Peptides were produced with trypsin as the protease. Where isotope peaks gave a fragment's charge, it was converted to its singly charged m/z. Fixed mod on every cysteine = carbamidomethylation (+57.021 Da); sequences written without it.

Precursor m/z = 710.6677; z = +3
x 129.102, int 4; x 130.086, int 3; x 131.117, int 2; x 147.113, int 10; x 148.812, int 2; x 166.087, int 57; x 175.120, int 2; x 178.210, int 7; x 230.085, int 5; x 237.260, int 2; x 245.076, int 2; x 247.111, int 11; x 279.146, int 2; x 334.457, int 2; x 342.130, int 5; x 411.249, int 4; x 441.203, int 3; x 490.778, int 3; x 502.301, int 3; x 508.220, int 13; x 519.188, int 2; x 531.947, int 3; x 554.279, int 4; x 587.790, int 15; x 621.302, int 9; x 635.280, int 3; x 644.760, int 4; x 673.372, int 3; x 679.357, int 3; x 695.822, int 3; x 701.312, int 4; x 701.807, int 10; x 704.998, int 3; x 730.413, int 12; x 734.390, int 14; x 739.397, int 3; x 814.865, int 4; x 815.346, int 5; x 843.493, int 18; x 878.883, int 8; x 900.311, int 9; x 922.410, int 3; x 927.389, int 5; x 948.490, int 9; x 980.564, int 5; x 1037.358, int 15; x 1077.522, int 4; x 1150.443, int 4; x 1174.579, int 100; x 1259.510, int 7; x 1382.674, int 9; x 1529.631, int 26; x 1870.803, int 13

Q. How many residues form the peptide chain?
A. It contains 17 residues.

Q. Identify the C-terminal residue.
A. Lysine, K.

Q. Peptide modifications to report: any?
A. Yes, the peptide is modified: cyclisation to pyroglutamate on the N-terminus.

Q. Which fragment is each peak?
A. {"147.113": "y1", "502.301": "y4", "730.413": "y6", "843.493": "y7", "980.564": "y8", "490.778": "y8^2+", "673.372": "y11^2+", "900.311": "b7", "1037.358": "b8", "519.188": "b8^2+", "1150.443": "b9", "1529.631": "b12", "814.865": "b13^2+", "878.883": "b14^2+", "1870.803": "b15", "129.102": "y1-18", "130.086": "y1-17", "927.389": "b15-17^2+", "247.111": "a2", "704.998": "p-17^3+"}

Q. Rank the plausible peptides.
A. {"[-17.0265]-QYEDEHDHLHLEVQNIK": "99%"}

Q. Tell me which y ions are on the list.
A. y1, y4, y6, y7, y8 and y11.